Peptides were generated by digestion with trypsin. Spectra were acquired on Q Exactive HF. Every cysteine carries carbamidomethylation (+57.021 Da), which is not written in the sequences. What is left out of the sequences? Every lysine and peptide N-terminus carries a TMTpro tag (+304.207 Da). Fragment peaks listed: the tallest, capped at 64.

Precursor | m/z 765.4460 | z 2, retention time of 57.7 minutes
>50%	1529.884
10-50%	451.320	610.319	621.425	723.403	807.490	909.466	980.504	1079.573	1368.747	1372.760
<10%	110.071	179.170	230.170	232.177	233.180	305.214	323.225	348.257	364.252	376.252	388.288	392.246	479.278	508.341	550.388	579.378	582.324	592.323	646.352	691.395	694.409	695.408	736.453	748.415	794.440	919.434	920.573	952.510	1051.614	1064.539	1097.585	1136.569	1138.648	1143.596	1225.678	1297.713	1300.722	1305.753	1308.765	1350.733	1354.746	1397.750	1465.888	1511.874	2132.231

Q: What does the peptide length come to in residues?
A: Its length is 9 residues.

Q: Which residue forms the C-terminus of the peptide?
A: Lysine, i.e. K.

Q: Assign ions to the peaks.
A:
  451.320 y1 +K
  550.388 y2 +V
  621.425 y3 +A
  736.453 y4 +D
  807.490 y5 +A
  920.573 y6 +I
  1051.614 y7 +M
  1138.648 y8 +S
  392.246 b1 +S
  479.278 b2 +S
  610.319 b3 +M
  723.403 b4 +I
  794.440 b5 +A
  909.466 b6 +D
  980.504 b7 +A
  1079.573 b8 +V
  364.252 a1
  582.324 a3
  695.408 a4
  952.510 a7
  1529.884 parent
  305.214 whole tag

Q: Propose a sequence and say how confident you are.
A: SSMIADAVK (confidence 99%)